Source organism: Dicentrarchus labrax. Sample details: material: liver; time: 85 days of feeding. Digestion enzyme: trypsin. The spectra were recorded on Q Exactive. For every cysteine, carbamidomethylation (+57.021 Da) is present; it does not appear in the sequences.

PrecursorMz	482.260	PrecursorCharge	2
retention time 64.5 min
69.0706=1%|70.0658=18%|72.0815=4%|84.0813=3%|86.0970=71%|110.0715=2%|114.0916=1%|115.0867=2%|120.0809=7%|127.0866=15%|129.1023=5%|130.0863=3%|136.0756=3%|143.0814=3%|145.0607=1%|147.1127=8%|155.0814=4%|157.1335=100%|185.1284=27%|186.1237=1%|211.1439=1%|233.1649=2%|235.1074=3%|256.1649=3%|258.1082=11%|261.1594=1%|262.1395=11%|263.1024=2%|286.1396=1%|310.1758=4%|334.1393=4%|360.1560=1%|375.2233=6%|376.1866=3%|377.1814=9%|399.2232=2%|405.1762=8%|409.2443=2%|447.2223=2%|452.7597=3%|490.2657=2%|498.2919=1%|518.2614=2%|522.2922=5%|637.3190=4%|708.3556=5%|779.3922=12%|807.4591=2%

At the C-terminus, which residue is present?
K, that is, lysine.

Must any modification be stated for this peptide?
Modifications to report: none.

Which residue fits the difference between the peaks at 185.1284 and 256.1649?
A difference of 71.0365 is observed; it matches alanine (A), residue mass 71.0371.

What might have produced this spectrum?
AIAADFIDK, almost certain, 99%

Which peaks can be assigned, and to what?
- 84.0813: imm. K-NH3
- 86.0970: imm. L/I
- 115.0867: AA-CO internal
- 120.0809: imm. F
- 129.1023: y1-H2O
- 130.0863: y1-NH3
- 143.0814: AA internal
- 147.1127: y1
- 157.1335: a2
- 185.1284: b2
- 233.1649: FI-CO internal
- 235.1074: DF-CO internal
- 256.1649: b3
- 258.1082: AAD internal
- 261.1594: FI internal
- 262.1395: y2
- 263.1024: DF internal
- 334.1393: ADF internal
- 375.2233: y3
- 376.1866: DFI internal
- 405.1762: AADF internal
- 447.2223: ADFI internal
- 522.2922: y4
- 637.3190: y5
- 708.3556: y6
- 779.3922: y7

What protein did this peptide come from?
Dehydrogenase/reductase SDR family member 6 (A0A8C4DI87), residues 184 to 192; the same sequence is also encoded elsewhere (other genes: 1).

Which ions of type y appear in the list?
y1, y2, y3, y4, y5, y6 and y7.

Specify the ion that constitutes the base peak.
The peak at m/z 157.1335 is assigned to a2, which represents the first 2 residues (AI), charge 1+, minus CO.

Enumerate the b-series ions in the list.
b2 and b3.